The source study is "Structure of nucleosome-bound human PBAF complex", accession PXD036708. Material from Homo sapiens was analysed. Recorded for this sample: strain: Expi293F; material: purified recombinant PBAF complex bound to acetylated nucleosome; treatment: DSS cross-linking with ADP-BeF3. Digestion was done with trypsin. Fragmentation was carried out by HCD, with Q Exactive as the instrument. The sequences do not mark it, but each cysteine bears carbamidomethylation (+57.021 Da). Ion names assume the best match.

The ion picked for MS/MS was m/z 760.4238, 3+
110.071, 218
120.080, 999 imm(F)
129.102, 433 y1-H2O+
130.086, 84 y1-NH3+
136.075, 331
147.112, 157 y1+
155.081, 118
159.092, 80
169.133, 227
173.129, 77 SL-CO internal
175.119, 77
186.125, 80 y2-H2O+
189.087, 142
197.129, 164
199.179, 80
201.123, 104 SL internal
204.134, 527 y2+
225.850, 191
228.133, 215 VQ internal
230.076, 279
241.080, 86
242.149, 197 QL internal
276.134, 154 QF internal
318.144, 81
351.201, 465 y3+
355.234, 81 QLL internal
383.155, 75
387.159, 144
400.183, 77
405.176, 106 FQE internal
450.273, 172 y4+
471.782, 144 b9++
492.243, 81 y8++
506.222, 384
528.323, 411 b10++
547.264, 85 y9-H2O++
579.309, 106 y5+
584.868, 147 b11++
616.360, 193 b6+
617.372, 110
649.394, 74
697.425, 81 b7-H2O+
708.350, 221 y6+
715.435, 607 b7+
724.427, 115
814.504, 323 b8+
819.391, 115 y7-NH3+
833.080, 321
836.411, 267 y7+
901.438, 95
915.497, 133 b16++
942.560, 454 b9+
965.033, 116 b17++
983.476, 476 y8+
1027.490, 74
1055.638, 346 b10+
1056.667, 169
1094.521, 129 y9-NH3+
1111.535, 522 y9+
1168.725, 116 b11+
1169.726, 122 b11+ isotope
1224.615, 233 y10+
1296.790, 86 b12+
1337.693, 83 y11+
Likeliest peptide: KSLSSLVVQLLQFQEEVFGK - secure, 99%
Mods: none
Precursor mass error: -3.4 ppm
Matched intensity: 72%
Bonds covered: 14 of 19
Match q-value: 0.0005
Source protein: SWI/SNF complex subunit SMARCC2 (SMARCC2, Q8TAQ2)
Position in protein: 47-66
Neutral mass: 2278.250 Da
Stretches of unproven order: K1-L6